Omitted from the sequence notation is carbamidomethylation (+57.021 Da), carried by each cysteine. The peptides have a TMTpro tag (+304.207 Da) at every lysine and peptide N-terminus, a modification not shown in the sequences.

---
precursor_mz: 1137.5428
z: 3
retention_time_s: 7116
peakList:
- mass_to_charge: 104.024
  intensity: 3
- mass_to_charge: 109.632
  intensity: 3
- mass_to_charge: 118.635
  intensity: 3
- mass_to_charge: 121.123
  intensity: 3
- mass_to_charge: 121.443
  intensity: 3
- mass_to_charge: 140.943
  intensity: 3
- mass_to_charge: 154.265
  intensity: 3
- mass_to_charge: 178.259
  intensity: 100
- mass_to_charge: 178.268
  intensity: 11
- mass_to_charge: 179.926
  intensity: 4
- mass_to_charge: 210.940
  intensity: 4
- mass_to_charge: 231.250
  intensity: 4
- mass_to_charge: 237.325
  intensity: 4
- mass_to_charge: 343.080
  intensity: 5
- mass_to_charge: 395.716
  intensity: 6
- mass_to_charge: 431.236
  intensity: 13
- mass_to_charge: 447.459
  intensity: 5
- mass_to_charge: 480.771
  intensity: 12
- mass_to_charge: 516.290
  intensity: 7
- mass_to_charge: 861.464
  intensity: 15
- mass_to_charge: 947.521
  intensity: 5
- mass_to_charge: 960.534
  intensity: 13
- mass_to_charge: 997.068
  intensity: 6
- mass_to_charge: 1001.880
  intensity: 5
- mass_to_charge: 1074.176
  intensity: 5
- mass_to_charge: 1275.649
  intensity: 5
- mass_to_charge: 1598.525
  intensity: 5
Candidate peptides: {"NLEEAVAEDLAEVLGSEEPTEGDVQCM(ox)R": 0.60, "another sequence or form": 0.40}
Neutral mass: 3409.607 Da
Assignments: 861.464 b5, 960.534 b6, 1275.649 b9

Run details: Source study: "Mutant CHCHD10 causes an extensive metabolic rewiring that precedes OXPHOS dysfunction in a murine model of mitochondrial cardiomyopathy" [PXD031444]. The sample was prepared from Mus musculus. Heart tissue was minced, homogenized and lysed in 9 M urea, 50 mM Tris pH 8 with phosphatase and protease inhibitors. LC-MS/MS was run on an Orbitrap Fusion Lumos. Sample conditions: material: heart. For digestion, trypsin was used. Precursors were fragmented using HCD; instrument: Orbitrap Fusion Lumos.